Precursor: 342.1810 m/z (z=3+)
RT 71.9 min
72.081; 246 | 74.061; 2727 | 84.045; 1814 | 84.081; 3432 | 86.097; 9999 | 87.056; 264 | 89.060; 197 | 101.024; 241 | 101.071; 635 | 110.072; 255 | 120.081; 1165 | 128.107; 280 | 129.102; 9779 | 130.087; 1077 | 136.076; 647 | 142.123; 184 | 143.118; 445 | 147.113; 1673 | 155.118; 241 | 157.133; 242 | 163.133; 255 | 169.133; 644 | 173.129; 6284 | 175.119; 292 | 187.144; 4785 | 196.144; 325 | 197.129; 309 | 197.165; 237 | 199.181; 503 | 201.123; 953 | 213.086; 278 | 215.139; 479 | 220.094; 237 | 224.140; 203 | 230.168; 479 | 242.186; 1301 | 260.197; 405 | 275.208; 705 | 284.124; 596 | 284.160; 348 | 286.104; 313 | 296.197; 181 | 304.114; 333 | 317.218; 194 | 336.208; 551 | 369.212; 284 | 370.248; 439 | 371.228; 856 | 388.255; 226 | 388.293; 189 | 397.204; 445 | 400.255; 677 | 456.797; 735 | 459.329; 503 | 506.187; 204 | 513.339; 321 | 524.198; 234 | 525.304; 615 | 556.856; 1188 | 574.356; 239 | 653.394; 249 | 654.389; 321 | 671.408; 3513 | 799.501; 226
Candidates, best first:
1. TSDYGLQLK (confidence 0.99)
Formula: C45H73N11O16
Calculated monoisotopic mass: 1023.5237 Da
Precursor error: -2.4 ppm
Intensity explained: 52%
Bonds covered: 5 of 8
Protein: Small ribosomal subunit protein uS4 (rpsD, P56011)
Taxon: Helicobacter pylori
Order taken from the database: T1-D3, Y4-G5
Assignments:
74.061: y1++
84.045: immonium Q-NH3
84.081: immonium K-NH3
86.097: immonium L/I
101.071: immonium Q
129.102: y1-H2O+
130.087: y1-NH3+
136.076: immonium Y
147.113: y1+
242.186: y2-H2O+
260.197: y2+
286.104: b3-H2O+
304.114: b3+
371.228: y3-NH3+
388.255: y3+
506.187: b5-H2O+
524.198: b5+

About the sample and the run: Experimental condition: organism: Helicobacter pylori. The peptides result from digestion with trypsin.